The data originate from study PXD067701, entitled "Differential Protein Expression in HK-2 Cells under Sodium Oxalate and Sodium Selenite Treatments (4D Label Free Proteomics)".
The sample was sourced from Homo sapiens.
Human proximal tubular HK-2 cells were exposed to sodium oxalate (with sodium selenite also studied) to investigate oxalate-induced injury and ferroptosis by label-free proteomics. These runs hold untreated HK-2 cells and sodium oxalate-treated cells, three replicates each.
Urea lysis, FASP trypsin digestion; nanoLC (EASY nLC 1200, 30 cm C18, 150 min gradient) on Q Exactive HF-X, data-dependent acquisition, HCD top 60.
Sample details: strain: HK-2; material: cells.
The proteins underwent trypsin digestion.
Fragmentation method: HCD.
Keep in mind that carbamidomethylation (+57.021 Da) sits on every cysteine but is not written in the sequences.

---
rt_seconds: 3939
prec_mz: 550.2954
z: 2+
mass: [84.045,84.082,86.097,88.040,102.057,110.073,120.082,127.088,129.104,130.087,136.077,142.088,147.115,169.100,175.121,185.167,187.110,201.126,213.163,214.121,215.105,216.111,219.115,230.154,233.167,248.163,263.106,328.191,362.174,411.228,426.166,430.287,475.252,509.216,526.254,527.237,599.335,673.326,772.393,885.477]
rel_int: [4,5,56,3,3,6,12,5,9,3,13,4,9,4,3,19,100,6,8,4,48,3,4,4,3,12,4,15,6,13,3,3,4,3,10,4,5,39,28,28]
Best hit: DVLVFDYTK
ID confidence: confident
Mods: none
Theoretical neutral mass: 1098.5597 Da
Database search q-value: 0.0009
Observed mass: 1098.576 Da
Specificity: one end was not made by the enzyme
Residues whose order the peaks leave open: D1-V2
Explained peaks: [(147.115, "y1"), (248.163, "y2"), (411.228, "y3"), (526.254, "y4"), (673.326, "y5"), (772.393, "y6"), (885.477, "y7"), (215.105, "b2"), (328.191, "b3"), (129.104, "y1-H2O"), (130.087, "y1-NH3"), (230.154, "y2-H2O"), (88.040, "a1"), (187.110, "a2"), (185.167, "int VL-CO"), (213.163, "int VL"), (263.106, "int FD"), (362.174, "int VFD"), (84.082, "imm(K-NH3)"), (86.097, "imm(L/I)"), (120.082, "imm(F)"), (136.077, "imm(Y)")]